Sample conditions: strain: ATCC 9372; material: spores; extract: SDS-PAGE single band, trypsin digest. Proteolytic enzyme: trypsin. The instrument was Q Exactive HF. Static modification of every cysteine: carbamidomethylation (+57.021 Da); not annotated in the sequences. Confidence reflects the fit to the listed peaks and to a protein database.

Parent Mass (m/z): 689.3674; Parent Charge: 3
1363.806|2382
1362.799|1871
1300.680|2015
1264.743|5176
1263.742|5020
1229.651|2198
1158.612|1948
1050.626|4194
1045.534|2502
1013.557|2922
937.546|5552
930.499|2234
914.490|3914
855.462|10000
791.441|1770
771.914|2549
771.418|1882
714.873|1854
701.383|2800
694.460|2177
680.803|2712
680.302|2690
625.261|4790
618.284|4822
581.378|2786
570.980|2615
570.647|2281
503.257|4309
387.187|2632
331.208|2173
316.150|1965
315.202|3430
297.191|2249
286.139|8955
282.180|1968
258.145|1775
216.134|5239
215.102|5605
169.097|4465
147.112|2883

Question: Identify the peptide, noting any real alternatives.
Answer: VDAAPAIQAALDLAKN[+0.9840]GDGVR (prob. 99%)

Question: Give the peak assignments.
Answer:
ion	m/z
y3	331.208
y5	503.257
y6	618.284
y9	930.499
y10	1045.534
y11	1158.612
y12	1229.651
y13	1300.680
y14++	714.873
y15++	771.418
y17++	855.462
b2	215.102
b3	286.139
a3	258.145
internal-PAI	282.180
y15++ M+1	771.914